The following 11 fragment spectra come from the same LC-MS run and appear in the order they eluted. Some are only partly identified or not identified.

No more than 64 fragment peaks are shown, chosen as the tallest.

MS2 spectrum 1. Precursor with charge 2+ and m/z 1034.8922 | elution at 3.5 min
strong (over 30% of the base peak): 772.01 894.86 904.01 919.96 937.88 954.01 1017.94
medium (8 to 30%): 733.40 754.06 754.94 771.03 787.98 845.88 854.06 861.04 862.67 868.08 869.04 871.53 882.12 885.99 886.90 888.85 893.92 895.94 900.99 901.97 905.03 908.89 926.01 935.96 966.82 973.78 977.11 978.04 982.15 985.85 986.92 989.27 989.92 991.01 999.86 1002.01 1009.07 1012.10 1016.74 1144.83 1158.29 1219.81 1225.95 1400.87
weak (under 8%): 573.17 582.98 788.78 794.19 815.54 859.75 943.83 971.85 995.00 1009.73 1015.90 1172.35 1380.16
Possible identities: no reliable match

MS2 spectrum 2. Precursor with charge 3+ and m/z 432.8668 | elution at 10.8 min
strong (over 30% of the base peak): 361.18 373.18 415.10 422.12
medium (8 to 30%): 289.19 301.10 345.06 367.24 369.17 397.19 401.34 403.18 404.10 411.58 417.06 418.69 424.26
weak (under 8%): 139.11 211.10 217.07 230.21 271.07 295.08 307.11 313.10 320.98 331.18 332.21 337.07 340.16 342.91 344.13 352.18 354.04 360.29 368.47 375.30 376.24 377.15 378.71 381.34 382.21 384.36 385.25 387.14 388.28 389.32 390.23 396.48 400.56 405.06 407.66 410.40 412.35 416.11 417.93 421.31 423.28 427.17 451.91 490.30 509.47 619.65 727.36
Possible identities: unknown

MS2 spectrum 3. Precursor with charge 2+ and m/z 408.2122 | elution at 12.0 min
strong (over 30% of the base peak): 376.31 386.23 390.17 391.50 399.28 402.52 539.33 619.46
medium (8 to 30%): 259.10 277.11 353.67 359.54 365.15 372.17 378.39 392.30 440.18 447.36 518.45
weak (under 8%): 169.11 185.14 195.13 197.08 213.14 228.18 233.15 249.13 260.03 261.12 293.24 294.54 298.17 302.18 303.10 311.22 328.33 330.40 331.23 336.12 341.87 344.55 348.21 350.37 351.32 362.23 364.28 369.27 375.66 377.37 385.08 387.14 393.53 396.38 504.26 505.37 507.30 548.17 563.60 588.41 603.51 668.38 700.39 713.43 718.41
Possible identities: unassigned

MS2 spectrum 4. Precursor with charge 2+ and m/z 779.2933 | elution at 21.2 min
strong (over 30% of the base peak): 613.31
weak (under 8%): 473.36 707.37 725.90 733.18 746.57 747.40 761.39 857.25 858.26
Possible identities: unknown

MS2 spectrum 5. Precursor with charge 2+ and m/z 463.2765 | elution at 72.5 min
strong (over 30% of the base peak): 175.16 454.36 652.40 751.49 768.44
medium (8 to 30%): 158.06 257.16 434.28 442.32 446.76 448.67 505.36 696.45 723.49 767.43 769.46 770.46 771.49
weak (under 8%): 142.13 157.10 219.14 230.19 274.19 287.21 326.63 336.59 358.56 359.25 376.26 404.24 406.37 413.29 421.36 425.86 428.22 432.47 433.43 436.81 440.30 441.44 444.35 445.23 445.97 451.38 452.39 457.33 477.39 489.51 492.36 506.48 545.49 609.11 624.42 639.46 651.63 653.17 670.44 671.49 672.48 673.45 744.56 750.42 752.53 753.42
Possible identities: none found

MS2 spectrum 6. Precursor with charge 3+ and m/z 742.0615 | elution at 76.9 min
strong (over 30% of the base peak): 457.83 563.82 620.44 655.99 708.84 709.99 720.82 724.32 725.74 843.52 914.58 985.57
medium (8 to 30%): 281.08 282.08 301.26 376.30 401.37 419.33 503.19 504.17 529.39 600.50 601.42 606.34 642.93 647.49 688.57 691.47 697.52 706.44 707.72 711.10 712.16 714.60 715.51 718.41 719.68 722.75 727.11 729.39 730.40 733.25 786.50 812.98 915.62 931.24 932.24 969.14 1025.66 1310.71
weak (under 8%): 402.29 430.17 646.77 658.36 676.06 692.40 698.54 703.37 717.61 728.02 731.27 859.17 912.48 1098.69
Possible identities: no confident match

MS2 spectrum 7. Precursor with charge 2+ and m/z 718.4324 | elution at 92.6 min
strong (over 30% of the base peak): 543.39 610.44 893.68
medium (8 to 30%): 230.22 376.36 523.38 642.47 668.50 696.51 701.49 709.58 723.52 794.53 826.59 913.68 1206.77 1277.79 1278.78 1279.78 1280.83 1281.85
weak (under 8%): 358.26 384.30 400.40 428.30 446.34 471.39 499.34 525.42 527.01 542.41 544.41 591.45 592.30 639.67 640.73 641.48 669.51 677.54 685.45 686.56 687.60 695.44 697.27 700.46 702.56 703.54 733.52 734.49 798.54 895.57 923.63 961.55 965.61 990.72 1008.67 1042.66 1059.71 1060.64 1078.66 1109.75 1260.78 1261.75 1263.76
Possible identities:
- (tmt)-PTDVAISFK(tmt)	very likely, 90%
Explained intensity: 63%; Backbone bonds with an ion: 8 of 8
Annotation: 376.36 y1, 523.38 y2, 610.44 y3, 723.52 y4, 794.53 y5, 893.68 y6, 1008.67 y7, 1109.75 y8, 428.30 b2, 543.39 b3, 642.47 b4, 826.59 b6, 913.68 b7, 1060.64 b8, 358.26 y1-18, 990.72 y7-18, 525.42 b3-18, 695.44 b5-18, 895.57 b7-18, 1042.66 b8-18, 400.40 a2, 685.45 a5, 798.54 a6, 709.58 p-18^2+, 544.41 b3 13C

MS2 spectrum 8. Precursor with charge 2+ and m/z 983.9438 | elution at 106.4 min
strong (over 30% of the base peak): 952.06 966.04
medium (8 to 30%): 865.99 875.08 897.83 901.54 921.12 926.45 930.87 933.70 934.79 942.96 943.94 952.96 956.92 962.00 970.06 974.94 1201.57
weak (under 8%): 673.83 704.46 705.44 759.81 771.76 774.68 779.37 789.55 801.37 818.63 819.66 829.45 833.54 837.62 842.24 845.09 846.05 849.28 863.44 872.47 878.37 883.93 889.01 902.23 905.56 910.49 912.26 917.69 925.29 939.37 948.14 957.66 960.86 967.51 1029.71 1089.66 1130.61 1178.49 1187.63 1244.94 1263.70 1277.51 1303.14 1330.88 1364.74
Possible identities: unknown

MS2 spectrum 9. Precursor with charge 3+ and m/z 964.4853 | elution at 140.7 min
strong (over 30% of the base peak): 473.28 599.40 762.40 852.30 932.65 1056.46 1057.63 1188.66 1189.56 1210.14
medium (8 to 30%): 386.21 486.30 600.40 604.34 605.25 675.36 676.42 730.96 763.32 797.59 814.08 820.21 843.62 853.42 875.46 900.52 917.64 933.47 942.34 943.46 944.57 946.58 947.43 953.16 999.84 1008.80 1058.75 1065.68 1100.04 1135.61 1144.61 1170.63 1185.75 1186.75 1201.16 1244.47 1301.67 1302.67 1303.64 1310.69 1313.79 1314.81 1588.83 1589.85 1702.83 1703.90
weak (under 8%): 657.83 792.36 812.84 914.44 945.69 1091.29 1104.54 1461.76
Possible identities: unknown

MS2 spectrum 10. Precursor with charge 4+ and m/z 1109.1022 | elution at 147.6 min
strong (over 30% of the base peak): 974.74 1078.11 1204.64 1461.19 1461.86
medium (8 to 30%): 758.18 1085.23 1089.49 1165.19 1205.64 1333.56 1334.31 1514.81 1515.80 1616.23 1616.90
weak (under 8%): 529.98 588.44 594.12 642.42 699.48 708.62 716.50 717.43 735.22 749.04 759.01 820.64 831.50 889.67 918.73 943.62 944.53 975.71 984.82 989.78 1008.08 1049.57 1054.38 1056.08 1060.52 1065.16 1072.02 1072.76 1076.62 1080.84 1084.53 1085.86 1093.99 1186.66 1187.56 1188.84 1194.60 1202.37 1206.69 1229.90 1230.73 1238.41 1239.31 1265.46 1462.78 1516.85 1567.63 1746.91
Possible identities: none found

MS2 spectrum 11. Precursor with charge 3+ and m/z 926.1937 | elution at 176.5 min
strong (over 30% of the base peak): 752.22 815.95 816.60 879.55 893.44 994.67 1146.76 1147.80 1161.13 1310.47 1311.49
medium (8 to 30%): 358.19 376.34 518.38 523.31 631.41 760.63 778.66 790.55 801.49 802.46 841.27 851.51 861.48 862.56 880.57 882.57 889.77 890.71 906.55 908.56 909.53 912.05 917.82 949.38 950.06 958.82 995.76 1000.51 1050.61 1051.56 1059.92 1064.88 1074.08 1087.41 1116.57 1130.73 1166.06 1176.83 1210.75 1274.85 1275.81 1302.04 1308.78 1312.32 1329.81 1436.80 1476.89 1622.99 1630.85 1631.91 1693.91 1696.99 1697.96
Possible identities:
- (tmt)-LNSSETADLLK(tmt)EK(tmt)DEQIR	toss-up, 50%
Annotation: 1146.76 y7, 958.82 y12^2+, 1074.08 y14^2+, 1161.13 y16^2+, 631.41 b4, 861.48 b6, 1630.85 b11, 815.95 b11^2+, 1116.57 b14^2+, 1302.04 b17^2+, 1147.80 y7 13C, 1631.91 b11 13C

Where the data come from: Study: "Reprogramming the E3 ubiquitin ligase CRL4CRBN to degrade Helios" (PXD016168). The sample is from Homo sapiens. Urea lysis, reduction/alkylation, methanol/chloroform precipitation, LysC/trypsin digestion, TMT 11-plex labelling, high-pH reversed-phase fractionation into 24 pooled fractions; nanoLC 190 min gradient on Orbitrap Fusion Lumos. Conditions of this sample: run type: fraction series; strain: Jurkat; material: cells; health: T-cell acute lymphoblastic leukemia cell line; time: 4 hours; tmt channels: vehicle (DMSO) x3, ALV1 1 µM, ALV2 1 µM; fraction: 23. The proteins underwent trypsin digestion. Tandem mass spectra were obtained on Orbitrap Fusion Lumos by means of CID fragmentation. Fragment m/z values are accurate only to about 0.5.